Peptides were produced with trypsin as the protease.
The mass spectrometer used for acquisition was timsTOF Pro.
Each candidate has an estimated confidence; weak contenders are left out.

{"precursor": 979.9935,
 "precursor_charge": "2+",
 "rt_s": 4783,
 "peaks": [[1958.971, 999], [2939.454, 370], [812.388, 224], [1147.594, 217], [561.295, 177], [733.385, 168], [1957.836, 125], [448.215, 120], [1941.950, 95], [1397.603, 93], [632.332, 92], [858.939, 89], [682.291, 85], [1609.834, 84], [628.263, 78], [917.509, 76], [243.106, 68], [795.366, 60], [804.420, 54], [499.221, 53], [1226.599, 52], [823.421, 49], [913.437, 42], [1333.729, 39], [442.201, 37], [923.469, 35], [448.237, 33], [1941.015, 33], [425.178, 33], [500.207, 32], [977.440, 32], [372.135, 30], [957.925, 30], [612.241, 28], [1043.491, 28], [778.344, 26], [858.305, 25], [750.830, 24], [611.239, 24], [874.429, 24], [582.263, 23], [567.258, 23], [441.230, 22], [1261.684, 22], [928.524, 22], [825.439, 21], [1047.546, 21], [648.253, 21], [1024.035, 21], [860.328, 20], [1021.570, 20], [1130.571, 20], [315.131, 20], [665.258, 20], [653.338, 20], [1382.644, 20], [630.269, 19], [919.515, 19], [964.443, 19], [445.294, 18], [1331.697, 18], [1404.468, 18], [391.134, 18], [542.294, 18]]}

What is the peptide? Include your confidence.
NQAQGEAITELATALESGR
Est. probability: 99%

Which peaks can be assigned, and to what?
448.215: y4, 561.295: y5, 632.332: y6, 733.385: y7, 804.420: y8, 917.509: y9, 1147.594: y11, 1331.697: y13, 823.421: y16++, 858.939: y17++, 243.106: b2, 442.201: b4, 499.221: b5, 628.263: b6, 812.388: b8, 913.437: b9, 1226.599: b12, 1130.571: y11-NH3, 425.178: b4-NH3, 611.239: b6-NH3, 682.291: b7-NH3, 795.366: b8-NH3, 1958.971: precursor, 315.131: internal QGE

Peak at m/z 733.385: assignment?
Ion y7 is the peak at m/z 733.385: the last 7 residues (TALESGR), charge 1+.

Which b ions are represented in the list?
b2, b4, b5, b6, b8, b9 and b12.